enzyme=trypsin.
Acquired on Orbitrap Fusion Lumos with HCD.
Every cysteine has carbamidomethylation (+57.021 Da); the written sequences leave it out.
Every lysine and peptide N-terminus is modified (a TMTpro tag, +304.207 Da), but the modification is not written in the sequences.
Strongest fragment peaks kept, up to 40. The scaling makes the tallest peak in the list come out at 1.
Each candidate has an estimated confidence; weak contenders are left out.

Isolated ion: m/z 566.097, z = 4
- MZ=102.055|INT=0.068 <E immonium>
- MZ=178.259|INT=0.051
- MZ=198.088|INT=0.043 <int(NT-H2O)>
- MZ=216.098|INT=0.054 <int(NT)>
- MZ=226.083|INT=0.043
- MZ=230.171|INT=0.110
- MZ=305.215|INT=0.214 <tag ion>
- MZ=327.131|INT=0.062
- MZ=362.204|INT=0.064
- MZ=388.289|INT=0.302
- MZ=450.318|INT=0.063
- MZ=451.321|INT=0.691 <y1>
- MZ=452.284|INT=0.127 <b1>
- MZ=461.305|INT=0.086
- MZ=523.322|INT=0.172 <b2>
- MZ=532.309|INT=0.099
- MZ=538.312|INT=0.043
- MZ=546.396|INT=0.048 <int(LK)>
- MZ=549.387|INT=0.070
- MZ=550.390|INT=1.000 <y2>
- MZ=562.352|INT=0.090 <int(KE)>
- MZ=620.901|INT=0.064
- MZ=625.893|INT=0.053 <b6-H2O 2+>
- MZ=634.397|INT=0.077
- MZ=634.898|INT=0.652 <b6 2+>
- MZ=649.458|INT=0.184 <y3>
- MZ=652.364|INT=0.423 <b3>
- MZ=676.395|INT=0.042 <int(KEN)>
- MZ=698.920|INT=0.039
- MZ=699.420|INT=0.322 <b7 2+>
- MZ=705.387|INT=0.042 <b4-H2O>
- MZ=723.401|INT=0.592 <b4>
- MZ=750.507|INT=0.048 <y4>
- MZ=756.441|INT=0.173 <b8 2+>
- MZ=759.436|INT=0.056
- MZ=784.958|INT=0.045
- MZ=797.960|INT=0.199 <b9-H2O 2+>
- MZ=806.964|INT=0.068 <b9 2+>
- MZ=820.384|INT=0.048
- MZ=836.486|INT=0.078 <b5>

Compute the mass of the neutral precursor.
Computed: 2260.359 Da. Method: (m/z − 1.00728) × 4.

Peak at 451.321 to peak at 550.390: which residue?
The peaks are 99.069 apart, matching valine (V) with residue mass 99.068.

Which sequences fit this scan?
FAEALKENTVVK
Confidence in the match: very strong, 99%

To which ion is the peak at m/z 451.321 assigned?
m/z 451.321, ion y1, the last residue (K), charge 1+.

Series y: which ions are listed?
y1, y2, y3 and y4.

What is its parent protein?
Leiomodin-2 (Lmod2, Q3UHZ5), residues 239 to 250.

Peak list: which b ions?
b1, b2, b3, b4, b5, b6, b7, b8 and b9.